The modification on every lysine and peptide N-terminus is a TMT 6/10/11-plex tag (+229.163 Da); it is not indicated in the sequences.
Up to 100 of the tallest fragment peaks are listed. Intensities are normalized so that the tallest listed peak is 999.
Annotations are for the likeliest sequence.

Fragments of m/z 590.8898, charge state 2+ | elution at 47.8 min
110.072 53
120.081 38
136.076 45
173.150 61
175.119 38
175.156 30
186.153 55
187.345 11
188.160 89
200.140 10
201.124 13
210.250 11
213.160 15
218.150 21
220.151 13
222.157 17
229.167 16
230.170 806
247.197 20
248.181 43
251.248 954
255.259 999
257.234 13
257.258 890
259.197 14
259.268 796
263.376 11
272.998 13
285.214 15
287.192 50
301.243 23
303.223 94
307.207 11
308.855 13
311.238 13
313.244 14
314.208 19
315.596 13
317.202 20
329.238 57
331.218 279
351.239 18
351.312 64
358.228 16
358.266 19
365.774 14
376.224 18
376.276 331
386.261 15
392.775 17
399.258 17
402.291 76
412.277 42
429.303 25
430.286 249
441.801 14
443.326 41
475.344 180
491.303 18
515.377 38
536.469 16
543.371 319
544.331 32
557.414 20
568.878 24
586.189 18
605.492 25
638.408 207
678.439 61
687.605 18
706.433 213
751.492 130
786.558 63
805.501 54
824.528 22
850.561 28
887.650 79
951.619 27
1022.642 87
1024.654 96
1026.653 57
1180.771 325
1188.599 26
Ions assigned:
ion	m/z
y1+	175.12
y2+	331.22
y5+	638.41
y6+	751.49
b1+	317.20
b2+	430.29
b3+	543.37
b6+	850.56
b2-H2O+	412.28
a2+	402.29
a3+	515.38
p+	1180.77
whole tag	230.17
Matches:
1. SLLLPPRR | 0.95
Modifications: only the fixed ones; Calculated monoisotopic mass: 1179.7655 Da; Precursor error: -0.4 ppm; Share of listed intensity explained: 29%; Cleavages seen: 5 of 7; Source protein: Vesicle-associated protein 4-1 (KIW84_056934, A0A9D5AKC3); Organism: Pisum sativum; Neutral mass: 1179.765 Da; Order taken from the database: L4-P6

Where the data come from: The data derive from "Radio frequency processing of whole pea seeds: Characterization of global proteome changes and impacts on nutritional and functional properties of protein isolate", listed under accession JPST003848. This sample is of Lathyrus oleraceus subsp. oleraceus origin. The peptides come from proteins digested with trypsin. For these measurements the instrument was Q Exactive.